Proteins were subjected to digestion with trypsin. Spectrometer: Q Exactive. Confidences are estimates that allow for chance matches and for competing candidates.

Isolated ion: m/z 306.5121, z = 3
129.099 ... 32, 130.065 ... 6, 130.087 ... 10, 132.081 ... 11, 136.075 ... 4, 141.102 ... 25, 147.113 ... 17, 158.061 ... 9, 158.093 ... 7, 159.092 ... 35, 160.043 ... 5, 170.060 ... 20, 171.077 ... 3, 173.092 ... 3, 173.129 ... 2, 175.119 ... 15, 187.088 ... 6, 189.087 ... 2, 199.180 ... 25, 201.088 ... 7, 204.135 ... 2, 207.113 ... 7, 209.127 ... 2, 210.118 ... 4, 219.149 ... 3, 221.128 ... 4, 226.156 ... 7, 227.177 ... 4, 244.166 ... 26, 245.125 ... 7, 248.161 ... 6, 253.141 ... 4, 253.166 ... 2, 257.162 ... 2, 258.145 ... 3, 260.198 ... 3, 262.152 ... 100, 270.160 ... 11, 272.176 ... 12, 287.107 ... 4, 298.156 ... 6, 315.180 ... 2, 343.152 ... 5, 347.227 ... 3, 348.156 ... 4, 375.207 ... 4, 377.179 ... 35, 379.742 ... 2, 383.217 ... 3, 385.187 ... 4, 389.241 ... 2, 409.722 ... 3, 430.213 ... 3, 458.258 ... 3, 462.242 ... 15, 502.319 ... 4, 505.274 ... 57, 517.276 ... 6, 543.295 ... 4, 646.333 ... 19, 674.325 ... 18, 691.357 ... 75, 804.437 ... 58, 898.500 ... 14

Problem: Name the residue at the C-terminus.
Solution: R (arginine).

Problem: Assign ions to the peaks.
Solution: 158.093 -> y1-NH3+ | 159.092 -> imm(W) | 175.119 -> y1+ | 199.180 -> a2+ | 227.177 -> b2+ | 245.125 -> y2-NH3+ | 253.141 -> y4++ | 262.152 -> y2+ | 315.180 -> internal WK | 377.179 -> y3+ | 505.274 -> y4+ | 543.295 -> internal LWKD | 674.325 -> y5-NH3+ | 691.357 -> y5+ | 804.437 -> y6+

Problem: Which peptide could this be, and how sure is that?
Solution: LLWKDSR [0.99]

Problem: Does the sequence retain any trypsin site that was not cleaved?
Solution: No cut occurred after K4, so the count is 1.

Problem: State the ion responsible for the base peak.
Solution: m/z 262.152 is identified as y2+, representing the last 2 residues (SR), charge 1+.